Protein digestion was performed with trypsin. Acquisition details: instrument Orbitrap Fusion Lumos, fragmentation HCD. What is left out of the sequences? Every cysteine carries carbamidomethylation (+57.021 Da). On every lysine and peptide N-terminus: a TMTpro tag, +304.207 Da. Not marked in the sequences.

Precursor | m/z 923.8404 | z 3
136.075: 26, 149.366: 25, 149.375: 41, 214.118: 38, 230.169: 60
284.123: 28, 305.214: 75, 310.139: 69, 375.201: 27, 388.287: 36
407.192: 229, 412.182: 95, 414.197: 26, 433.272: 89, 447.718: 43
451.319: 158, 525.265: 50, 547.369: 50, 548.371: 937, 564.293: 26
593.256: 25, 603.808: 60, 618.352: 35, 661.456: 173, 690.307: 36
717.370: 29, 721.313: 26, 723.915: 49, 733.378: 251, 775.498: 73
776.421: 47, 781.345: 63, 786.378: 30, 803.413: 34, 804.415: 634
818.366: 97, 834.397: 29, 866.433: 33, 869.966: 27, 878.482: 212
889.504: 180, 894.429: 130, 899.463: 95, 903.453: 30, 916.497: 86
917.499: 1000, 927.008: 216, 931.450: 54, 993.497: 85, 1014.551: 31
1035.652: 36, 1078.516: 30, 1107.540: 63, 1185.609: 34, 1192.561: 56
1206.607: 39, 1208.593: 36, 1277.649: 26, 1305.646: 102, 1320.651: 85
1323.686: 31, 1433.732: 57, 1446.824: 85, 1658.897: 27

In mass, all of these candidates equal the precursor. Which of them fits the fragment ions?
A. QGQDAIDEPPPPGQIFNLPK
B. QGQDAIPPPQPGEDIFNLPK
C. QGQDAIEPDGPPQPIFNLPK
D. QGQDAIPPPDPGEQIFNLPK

D - QGQDAIPPPDPGEQIFNLPK. Series b and y, matched ions: 11 for A, 14 for B, 11 for C and 17 for D.

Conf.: very high
Matched peaks: internal-PGE 284.123; intact tag 305.214; internal-PPD 310.139; internal-IFN 375.201; internal-PPPD 407.192; internal-PGEQ 412.182; b1 433.272; y1 451.319; internal-PGEQI 525.265; y2 548.371; internal-PPDPGE 593.256; b3 618.352; y3 661.456; y10^2 723.915; b4 733.378; y4 775.498; a5 776.421; b5 804.415; y13-17^2 869.966; y13^2 878.482; a6 889.504; b6 917.499; y14^2 927.008; b7 1014.551; y6 1035.652; b10 1323.686; y10 1446.824; y12 1658.897